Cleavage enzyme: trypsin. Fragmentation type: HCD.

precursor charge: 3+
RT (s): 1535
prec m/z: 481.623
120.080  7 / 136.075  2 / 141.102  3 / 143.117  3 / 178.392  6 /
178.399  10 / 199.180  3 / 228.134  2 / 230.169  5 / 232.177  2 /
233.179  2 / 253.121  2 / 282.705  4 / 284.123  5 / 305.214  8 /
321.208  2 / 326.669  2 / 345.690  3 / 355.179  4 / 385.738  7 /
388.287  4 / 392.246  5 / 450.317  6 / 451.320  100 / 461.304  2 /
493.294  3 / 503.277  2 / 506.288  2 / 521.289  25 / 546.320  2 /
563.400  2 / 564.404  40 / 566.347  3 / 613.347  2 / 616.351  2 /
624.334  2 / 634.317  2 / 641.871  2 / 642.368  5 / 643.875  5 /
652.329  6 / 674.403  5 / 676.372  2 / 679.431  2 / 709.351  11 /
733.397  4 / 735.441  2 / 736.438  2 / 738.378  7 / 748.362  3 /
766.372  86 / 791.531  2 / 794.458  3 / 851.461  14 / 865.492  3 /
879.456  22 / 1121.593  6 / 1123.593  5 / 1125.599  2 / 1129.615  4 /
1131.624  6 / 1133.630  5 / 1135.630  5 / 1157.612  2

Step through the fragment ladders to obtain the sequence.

The neutral mass of the precursor (m/z 481.623, 3+) is 1441.847 Da.

The y ions, taken from the C-terminus, build up from water plus a proton (19.018):
y1 451.320: +432.302 = K(+304.21)
y2 564.404: +113.084 = L/I
y 791.531: +227.127 = a gap that could be A + R, or L/I + N, or Q + V
What is left from the last y ion to MH+: 651.32 = an open gap

Start at 1.007 (a proton) and follow the b series from the N-terminus:
b1 392.246: +391.239 = S with the terminal +304.21
b2 521.289: +129.043 = E
b3 652.329: +131.040 = M
b4 709.351: +57.022 = G
b5 766.372: +57.021 = G
b6 879.456: +113.084 = L/I
Difference between MH+ less water and the last b ion: 545.39 = a gap that could be K(+304.21) + L/I

The peptide comes out as [+304.2071]-SEMGGLIK[+304.2071], calculated mass 1441.846 Da. The steps do not tell L from I, so the letters chosen there are not shown by the ladders.

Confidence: almost certain
Labelled peaks:
451.320,y1
766.372,b5
564.404,y2
521.289,b2
879.456,b6
851.461,a6
709.351,b4
305.214,cleaved tag
738.378,a5
652.329,b3
392.246,b1
282.705,y2(2+)
493.294,a2
748.362,b5-H2O
624.334,a3
503.277,b2-H2O
791.531,y5
228.134,int. GGL
634.317,b3-H2O